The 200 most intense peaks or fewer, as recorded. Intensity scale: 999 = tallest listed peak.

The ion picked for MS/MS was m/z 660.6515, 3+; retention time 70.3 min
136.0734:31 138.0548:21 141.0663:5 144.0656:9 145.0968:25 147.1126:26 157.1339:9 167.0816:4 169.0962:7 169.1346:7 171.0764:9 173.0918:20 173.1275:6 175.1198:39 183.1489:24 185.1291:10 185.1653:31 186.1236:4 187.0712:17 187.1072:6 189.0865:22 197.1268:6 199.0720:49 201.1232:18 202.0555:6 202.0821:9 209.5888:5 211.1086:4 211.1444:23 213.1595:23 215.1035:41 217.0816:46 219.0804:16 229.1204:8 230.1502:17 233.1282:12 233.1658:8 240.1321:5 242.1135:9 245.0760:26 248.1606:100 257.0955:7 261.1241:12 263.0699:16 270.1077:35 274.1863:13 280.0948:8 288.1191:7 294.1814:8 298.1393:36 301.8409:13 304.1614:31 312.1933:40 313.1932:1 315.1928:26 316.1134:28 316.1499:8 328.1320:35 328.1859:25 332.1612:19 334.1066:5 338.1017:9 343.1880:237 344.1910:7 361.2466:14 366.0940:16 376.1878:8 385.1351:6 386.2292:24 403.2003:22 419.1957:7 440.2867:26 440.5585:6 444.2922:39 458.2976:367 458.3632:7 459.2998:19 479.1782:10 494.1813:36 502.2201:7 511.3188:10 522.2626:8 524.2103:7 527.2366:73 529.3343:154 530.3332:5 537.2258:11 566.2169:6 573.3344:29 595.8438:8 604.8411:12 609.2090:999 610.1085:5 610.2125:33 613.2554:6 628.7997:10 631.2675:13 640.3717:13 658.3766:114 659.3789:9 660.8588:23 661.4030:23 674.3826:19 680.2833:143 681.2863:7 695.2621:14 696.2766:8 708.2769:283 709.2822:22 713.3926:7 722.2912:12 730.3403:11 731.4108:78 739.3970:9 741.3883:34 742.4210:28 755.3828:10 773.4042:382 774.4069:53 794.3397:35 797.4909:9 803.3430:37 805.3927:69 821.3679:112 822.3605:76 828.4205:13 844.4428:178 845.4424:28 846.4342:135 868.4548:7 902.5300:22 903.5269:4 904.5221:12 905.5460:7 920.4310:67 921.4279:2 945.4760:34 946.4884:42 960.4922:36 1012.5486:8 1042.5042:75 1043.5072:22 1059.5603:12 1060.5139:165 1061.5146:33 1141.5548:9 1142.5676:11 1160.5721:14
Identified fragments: 147.1126 y1+ +K | 248.1606 y2+ +T | 361.2466 y3+ +L | 458.2976 y4+ +P | 529.3343 y5+ +A | 658.3766 y6+ +E | 773.4042 y7+ +D | 844.4428 y8+ +A | 1060.5139 y10+ +DT | 343.1880 b2+ +RW | 494.1813 b3+ +C[Trioxidation] | 609.2090 b4+ +D | 708.2769 b5+ +V | 821.3679 b6+ +L | 920.4310 b7+ +V | 230.1502 y2-H2O+ | 440.2867 y4-H2O+ | 511.3188 y5-H2O+ | 640.3717 y6-H2O+ | 1042.5042 y10-H2O+ | 1142.5676 y11-NH3+ | 803.3430 b6-H2O+ | 315.1928 a2+ | 680.2833 a5+ | 145.0968 int(TA-CO) | 169.0962 int(AP) | 173.0918 int(TA) | 183.1489 int(PL-CO) | 185.1653 int(VL-CO) | 187.0712 int(AD) | 187.1072 int(DV-CO) | 189.0865 int(DT-CO) | 199.0720 int(DT-H2O) | 211.1444 int(PL) | 213.1595 int(VL) | 215.1035 int(DV) | 217.0816 int(DT) | 245.0760 int(DE) | 270.1077 int(DTA-H2O) | 288.1191 int(DTA) | 294.1814 int(PLT-H2O) | 298.1393 int(EAP) | 312.1933 int(PLT) | 316.1134 int(ADE) | 316.1499 int(VDT) | 328.1859 int(DVL) | 366.0940 int(C[Trioxidation]DV) | 479.1782 int(C[Trioxidation]DVL) | 313.1932 int(PLT) iso1 | 344.1910 b2+ iso1 | 459.2998 y4+ iso1 | 530.3332 y5+ iso1 | 610.2125 b4+ iso1 | 659.3789 y6+ iso1 | 681.2863 a5+ iso1 | 709.2822 b5+ iso1 | 774.4069 y7+ iso1 | 845.4424 y8+ iso1 | 921.4279 b7+ iso1 | 1043.5072 y10-H2O+ iso1 | 1061.5146 y10+ iso1
Proposed peptide: RWC[Trioxidation]DVLVDTADEAPLTK
Assignment confidence: very likely, 90%
PTMs: trioxidation on C3; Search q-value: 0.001; Protein: Fruit body lectin homologue (tap1, Q50IV4); Position in protein: 75-91; Organism: Sordaria macrospora; Observed mass: 1978.933 Da

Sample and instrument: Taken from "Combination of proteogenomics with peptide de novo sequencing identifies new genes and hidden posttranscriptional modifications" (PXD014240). Organism of origin: Sordaria macrospora. Cleavage enzyme: trypsin.